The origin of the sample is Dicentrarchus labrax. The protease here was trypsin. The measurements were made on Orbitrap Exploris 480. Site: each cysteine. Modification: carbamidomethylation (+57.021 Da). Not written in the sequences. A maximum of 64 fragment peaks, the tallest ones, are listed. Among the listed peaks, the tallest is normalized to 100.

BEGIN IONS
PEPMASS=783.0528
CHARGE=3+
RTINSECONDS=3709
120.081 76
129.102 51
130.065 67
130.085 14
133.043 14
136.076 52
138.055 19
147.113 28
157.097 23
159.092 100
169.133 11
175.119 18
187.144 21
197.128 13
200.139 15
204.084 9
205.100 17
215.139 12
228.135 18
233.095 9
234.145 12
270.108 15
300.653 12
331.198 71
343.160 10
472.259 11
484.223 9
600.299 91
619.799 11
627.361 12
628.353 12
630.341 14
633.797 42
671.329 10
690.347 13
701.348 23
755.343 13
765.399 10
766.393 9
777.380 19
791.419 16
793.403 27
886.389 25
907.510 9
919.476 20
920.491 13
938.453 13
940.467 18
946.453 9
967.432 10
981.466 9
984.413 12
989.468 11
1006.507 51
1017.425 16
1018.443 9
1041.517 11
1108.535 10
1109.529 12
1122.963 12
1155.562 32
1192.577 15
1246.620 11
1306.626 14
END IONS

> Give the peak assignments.
120.08 -> Imm-F, 129.10 -> y1-H2O, 130.09 -> y1-NH3, 133.04 -> Imm-C(cam), 136.08 -> Imm-Y, 147.11 -> y1, 159.09 -> Imm-W, 472.26 -> y5, 628.35 -> y6, 630.34 -> b5, 671.33 -> b10^2, 777.38 -> prec-NH3^3, 791.42 -> y7, 793.40 -> b6, 919.48 -> y8, 938.45 -> b14^2, 940.47 -> b7, 989.47 -> y9-NH3, 1006.51 -> y9, 1041.52 -> b8, 1155.56 -> b9, 1192.58 -> y10, 1306.63 -> y11

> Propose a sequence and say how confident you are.
TRLVCYFTNWSQYRPGNGK [high]

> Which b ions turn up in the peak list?
b5, b6, b7, b8, b9, b10 and b14.

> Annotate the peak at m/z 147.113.
m/z 147.113: y1, the last residue (K), charge 1+.

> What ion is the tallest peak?
That's Imm-W at m/z 159.092, in other words the immonium ion of tryptophan.